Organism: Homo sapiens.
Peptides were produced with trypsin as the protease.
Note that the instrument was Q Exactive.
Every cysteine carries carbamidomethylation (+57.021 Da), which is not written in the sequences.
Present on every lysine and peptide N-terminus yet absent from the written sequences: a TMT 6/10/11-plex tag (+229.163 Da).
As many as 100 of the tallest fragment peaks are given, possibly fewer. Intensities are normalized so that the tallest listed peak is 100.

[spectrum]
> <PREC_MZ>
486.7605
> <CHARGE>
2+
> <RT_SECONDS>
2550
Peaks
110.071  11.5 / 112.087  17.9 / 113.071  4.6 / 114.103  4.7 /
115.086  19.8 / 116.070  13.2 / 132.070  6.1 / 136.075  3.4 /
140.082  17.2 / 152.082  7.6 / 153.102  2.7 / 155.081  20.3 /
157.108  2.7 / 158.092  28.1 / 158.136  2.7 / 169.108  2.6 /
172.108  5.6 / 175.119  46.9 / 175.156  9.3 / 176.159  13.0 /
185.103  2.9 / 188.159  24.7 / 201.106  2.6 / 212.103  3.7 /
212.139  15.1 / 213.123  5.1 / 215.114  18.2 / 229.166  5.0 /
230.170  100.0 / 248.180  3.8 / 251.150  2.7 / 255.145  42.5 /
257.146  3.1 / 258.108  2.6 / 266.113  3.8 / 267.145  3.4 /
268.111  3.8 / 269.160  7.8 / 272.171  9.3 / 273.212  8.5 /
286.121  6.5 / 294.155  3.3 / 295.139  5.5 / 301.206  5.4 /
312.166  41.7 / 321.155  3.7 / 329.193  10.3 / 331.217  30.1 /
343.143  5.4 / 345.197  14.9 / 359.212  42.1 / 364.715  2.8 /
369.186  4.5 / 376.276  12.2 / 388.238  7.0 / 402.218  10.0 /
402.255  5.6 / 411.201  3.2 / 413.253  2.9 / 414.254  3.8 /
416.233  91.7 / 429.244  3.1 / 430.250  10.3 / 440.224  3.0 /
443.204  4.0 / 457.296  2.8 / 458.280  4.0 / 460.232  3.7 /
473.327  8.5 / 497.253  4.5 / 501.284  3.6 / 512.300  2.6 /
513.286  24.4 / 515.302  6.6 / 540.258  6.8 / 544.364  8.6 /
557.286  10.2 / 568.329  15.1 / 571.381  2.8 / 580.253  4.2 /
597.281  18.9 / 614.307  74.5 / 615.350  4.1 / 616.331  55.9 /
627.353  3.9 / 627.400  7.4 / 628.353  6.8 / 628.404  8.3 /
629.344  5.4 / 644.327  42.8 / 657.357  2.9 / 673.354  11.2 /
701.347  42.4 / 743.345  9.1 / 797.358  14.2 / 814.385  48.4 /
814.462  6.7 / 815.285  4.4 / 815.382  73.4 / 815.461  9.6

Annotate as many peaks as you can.
mz,ion
175.119,y_1
272.171,y_2
329.193,y_3
460.232,y_4
557.286,y_5
614.307,y_6
359.212,b_1
416.233,b_2
513.286,b_3
644.327,b_4
701.347,b_5
157.108,y_1-18
158.092,y_1-17
255.145,y_2-17
312.166,y_3-17
443.204,y_4-17
540.258,y_5-17
597.281,y_6-17
331.217,a_1
388.238,a_2
616.331,a_4
673.354,a_5
155.081,internal-GP
286.121,internal-GPM
343.143,internal-GPMG
112.087,imm. R-17
230.170,cleaved tag

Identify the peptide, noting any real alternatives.
EGPMGPR - near certain

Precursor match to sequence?
The error is +0.3 ppm relative to the theoretical m/z of 486.7603.

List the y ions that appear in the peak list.
y1, y2, y3, y4, y5 and y6.

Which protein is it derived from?
Collagen alpha-1(XVII) chain (COL17A1, Q9UMD9), residues 626 to 632.

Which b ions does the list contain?
b1, b2, b3, b4 and b5.